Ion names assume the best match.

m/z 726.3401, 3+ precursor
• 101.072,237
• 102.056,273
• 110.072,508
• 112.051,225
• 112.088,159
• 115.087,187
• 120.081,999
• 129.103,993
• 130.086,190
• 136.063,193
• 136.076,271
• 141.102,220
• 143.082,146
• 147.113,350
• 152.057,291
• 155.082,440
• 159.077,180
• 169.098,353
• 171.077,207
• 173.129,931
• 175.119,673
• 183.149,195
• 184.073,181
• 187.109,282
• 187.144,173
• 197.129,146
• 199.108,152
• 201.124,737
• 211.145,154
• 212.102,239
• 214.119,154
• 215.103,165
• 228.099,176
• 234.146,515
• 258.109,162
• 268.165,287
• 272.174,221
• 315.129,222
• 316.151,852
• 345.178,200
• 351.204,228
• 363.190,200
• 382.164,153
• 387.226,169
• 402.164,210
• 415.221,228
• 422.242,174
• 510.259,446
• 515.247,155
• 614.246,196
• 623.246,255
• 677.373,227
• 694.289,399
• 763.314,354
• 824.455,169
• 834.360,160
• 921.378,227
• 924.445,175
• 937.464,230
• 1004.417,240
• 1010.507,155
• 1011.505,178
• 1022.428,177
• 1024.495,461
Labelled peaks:
101.072 → Imm-Q
102.056 → Imm-E
112.088 → Imm-R-17
120.081 → Imm-F
129.103 → y1-18
130.086 → y1-17
147.113 → y1
234.146 → y2
315.129 → internal-GEQ
345.178 → y3-18
363.190 → y3
382.164 → b7-18^2+
402.164 → internal-SGEQ
510.259 → y4
623.246 → b5
694.289 → b6
763.314 → b7-18
834.360 → b8-18
921.378 → b9-18
937.464 → y8
1022.428 → b10-18
1024.495 → y9
Match: RAS[+79.9663]DLASASTISGEQIFESK (prob. 0.90)
Calculated monoisotopic mass: 2176.0049 Da; Precursor error: -3.0 ppm; Cleavages seen: 8 of 19; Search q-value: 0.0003; From protein: Uncharacterized protein (NCU09693, V5IL77); Measured neutral mass: 2175.998 Da; Order taken from the database: R1-L5, S7-I11, G13-I16

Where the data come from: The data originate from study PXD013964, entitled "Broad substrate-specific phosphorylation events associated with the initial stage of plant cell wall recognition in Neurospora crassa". The origin of the sample is Neurospora crassa. Peptides were produced with trypsin as the protease. Instrument = Q Exactive.